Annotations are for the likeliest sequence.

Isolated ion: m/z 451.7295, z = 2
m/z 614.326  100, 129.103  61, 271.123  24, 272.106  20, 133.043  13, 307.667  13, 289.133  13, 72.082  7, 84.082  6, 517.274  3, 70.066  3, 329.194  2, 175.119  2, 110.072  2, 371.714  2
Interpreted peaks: {"y6": 614.326, "b2-H2O": 271.123, "b2-NH3": 272.106, "a1": 133.043, "y6^2": 307.667, "b2": 289.133, "imm(K-NH3)": 84.082, "y5": 517.274, "imm(P)": 70.066, "y3": 329.194, "y1": 175.119, "y7^2": 371.714}
ID: C(+57.02)KPTSPGR - very strong, 99%
Molecular formula: C36H63N13O12S
Precursor mass error: +0.5 ppm
Explained intensity: 74%
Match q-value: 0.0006
From protein: Large ribosomal subunit protein uL2 (rplB, Q88QN2)
Residues: 6-13
Organism: Pseudomonas putida
Order not fixed by the main ion series: T4-S5, P6-G7

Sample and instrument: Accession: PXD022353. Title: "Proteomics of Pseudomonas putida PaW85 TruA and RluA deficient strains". The sample material stems from Pseudomonas putida KT2440. Sample conditions: strain: PaW85 (KT2440 isogenic); material: whole cells; genotype: rluA deletion; medium: M9 glucose + casamino acids; time: mid-log phase. The protein sample was treated with trypsin for digestion. Acquisition instrument: LTQ Orbitrap XL.